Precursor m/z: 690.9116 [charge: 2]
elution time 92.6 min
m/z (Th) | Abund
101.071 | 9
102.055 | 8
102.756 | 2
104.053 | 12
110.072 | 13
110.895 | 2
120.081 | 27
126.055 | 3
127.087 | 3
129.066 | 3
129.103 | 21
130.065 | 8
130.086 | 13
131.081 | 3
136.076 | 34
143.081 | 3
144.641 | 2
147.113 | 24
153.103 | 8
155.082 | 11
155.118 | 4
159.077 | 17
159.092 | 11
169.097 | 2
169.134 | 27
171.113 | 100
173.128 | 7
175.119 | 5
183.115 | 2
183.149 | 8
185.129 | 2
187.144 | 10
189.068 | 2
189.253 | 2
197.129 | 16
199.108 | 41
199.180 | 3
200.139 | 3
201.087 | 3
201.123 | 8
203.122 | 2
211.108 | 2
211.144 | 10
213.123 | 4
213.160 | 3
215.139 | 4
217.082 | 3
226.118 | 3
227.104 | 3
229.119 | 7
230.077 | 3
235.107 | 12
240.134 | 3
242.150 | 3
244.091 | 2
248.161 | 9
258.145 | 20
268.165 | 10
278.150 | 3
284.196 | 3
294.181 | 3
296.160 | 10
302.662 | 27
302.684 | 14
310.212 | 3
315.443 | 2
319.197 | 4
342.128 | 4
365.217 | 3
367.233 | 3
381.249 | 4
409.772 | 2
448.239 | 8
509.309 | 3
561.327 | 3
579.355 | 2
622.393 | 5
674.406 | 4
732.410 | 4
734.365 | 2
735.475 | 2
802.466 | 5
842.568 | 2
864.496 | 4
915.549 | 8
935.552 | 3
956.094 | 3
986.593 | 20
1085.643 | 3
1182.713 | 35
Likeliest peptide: no confident match
Precursor neutral mass: 1379.809 Da

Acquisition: Experimental condition: organism: mouse gut metagenome; material: faeces. Peptides were generated by digestion with trypsin. The spectra come from Q Exactive HF, and fragmentation was by HCD.